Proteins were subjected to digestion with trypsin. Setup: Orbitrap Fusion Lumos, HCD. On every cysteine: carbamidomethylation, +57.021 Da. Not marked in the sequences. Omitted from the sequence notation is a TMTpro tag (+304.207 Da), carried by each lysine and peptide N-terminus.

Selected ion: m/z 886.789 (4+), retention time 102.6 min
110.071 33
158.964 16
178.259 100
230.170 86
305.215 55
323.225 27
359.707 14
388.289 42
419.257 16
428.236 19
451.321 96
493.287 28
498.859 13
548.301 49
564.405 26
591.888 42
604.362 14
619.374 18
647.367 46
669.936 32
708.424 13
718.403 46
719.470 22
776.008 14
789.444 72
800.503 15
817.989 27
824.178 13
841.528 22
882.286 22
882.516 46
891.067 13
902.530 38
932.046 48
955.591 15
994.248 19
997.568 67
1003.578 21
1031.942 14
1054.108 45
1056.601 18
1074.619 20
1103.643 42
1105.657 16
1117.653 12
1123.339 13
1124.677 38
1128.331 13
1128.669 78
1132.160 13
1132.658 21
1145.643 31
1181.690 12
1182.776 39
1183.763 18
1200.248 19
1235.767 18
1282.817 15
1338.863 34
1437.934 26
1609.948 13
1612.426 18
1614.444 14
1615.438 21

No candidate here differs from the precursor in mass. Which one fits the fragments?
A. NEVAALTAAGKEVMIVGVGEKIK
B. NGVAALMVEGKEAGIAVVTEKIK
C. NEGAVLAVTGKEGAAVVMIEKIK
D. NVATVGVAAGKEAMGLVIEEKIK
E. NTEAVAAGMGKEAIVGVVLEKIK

Candidate A, NEVAALTAAGKEVMIVGVGEKIK.

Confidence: confident
Explained peaks: y1 (451.321), b5 (789.444), b14^2 (997.568), whole tag (305.215), b2 (548.301), b13^2 (932.046), b3 (647.367), b4 (718.403), b12^2 (882.516), b15^2 (1054.108), y5^2 (591.888), b16^2 (1103.643), y5 (1182.776), b6 (902.530), y7 (1338.863), y7^2 (669.936), b9 (1145.643), b11^2 (817.989), y2 (564.405), y8 (1437.934), precursor-H2O^4 (882.286), y10^2 (841.528), y8^2 (719.470), b7 (1003.578), b17^2 13C (1132.658), b8 (1074.619), y14^2 (1200.248), b21^3 (994.248), y15^2 (1235.767), b8-H2O (1056.601), a3 (619.374), b1 (419.257), y14^3 (800.503), y12^2 (955.591), b22^3 (1031.942), y9^2 (776.008), y15^3 (824.178), b17^2 (1132.160), y11^2 (891.067), y3^2 (498.859), a9 (1117.653), b18^2 (1181.690)